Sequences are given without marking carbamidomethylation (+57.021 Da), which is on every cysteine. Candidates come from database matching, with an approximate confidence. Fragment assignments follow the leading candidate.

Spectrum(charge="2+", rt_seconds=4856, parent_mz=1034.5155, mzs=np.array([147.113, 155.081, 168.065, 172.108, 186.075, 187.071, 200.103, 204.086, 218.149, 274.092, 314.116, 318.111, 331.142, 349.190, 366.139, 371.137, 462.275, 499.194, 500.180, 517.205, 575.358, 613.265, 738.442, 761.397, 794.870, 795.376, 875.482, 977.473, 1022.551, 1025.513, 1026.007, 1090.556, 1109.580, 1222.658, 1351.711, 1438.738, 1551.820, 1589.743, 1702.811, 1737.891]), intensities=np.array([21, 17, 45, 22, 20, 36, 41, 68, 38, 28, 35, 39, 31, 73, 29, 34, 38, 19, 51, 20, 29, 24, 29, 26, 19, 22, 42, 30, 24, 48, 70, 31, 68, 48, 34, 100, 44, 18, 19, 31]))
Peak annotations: 147.113: y_1, 218.149: y_2, 349.190: y_3, 462.275: y_4, 575.358: y_5, 875.482: y_7, 1022.551: y_8, 1109.580: y_9, 1222.658: y_10, 1351.711: y_11, 1438.738: y_12, 1551.820: y_13, 1737.891: y_15, 200.103: b_2, 331.142: b_3, 517.205: b_5, 314.116: b_3-NH3, 371.137: b_4-NH3, 499.194: b_5-H2O, 500.180: b_5-NH3, 613.265: b_6-NH3, 1589.743: b_14-NH3, 794.870: b_14-H2O++, 795.376: b_14-NH3++, 1702.811: b_15-NH3, 172.108: a_2, 1025.513: precursor-H2O++, 1026.007: precursor-NH3++, 187.071: int GE, 318.111: int MGE
Suggested sequence: QAMGELSELSFHYLIMAK - very high, 99%
PTMs: none | Formula: C93H146N22O27S2 | Calculated monoisotopic mass: 2067.0169 Da | Precursor mass error: -0.2 ppm | Backbone bonds with an ion: 14 of 17 | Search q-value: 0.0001 | Organism: Homo sapiens | Observed mass: 2067.016 Da | Order not fixed by the main ion series: Q1-A2, G4-E5, H12-Y13

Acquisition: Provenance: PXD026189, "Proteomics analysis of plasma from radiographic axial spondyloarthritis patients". Biological source: Homo sapiens. Plasma depleted of six abundant proteins (Hu6 affinity cartridge), short SDS-PAGE migration, single band excised, trypsin digestion, label-free LC-MS/MS on Q Exactive HF. Conditions of this sample: material: depleted plasma; time: baseline; treatment: none (pre-treatment); clinical group: axial spondyloarthritis, responder. Protease for the digest: trypsin. The mass spectrometer used for acquisition was Q Exactive HF.